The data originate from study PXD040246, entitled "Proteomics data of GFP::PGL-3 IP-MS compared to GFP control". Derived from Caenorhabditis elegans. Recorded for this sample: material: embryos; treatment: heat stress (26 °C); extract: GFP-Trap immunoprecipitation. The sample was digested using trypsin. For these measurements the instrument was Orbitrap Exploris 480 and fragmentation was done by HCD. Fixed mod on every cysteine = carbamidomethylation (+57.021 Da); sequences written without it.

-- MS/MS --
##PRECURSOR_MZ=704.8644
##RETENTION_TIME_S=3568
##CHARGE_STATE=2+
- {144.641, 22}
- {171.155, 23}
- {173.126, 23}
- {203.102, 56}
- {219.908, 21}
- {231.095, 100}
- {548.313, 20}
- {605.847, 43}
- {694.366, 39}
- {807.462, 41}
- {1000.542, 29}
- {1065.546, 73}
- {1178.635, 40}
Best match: TEIEELFEGLTK
Conf.: strong
Modified residues: none
Molecular formula: C63H101N13O23
Calculated mass: 1407.7133 Da
Explained intensity: 66%
Species: Caenorhabditis elegans
Neutral mass: 1407.714 Da
Residues the ladder does not order: T1-E2, F7-K12
What each peak is: [(694.366, "y6"), (807.462, "y7 +L"), (1065.546, "y9 +EE"), (1178.635, "y10 +I"), (231.095, "b2 +TE"), (203.102, "a2")]